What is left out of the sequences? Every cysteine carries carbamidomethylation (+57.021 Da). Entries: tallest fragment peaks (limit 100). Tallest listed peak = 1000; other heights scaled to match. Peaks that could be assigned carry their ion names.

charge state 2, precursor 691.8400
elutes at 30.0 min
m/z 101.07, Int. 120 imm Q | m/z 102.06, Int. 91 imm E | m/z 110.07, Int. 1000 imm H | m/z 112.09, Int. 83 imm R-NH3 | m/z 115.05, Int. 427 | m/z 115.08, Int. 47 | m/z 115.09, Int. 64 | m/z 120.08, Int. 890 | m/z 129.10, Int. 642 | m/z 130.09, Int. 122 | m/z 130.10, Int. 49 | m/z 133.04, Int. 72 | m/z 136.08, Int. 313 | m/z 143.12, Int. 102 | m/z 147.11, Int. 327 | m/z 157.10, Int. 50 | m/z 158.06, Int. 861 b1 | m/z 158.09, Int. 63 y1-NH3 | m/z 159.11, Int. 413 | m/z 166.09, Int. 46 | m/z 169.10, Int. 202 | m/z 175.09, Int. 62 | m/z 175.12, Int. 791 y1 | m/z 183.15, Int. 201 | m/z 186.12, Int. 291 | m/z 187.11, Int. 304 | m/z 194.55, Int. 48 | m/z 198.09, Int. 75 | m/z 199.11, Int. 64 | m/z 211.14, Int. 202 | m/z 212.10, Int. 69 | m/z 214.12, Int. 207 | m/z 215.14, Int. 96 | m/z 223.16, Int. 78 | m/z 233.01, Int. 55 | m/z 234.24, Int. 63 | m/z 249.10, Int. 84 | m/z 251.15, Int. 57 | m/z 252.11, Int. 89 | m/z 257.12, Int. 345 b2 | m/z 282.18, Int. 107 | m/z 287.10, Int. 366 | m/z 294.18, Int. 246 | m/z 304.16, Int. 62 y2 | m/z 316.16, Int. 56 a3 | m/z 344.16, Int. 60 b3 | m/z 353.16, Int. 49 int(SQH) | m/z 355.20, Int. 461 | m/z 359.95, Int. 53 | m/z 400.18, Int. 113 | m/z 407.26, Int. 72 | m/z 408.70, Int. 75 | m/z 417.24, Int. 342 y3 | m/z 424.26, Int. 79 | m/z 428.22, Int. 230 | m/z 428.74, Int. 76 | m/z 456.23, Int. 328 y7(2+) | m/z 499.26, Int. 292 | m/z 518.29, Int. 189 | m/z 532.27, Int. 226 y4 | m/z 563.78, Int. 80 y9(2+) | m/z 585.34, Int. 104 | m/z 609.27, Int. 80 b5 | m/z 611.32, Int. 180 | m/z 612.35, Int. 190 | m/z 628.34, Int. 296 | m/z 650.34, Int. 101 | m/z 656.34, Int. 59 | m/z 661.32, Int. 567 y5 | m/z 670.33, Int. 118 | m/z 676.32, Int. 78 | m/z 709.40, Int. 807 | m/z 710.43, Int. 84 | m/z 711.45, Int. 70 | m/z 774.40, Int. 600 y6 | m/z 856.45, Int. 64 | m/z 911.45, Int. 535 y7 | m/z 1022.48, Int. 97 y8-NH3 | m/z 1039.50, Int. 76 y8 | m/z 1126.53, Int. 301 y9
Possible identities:
* (carb)-NVSQHLEDLER: 0.99
Elemental formula: C56H91N19O22 | Precursor mass error: +4.9 ppm | Explained intensity: 40% | Measured neutral mass: 1381.665 Da | Residues whose order the peaks leave open: none

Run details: Derived from Homo sapiens. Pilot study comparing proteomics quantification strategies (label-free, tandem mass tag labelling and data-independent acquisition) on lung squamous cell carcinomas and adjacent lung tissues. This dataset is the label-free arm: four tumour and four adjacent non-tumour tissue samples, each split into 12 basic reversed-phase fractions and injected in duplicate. Sample conditions: material: lung tissue; clinical group: lung squamous cell carcinoma tumor; method: label-free LC-MS/MS, Q Exactive, basic reversed-phase fractionation; fraction: bRPLC fraction 02. The proteins had been digested by trypsin. Fragment ions were generated by HCD.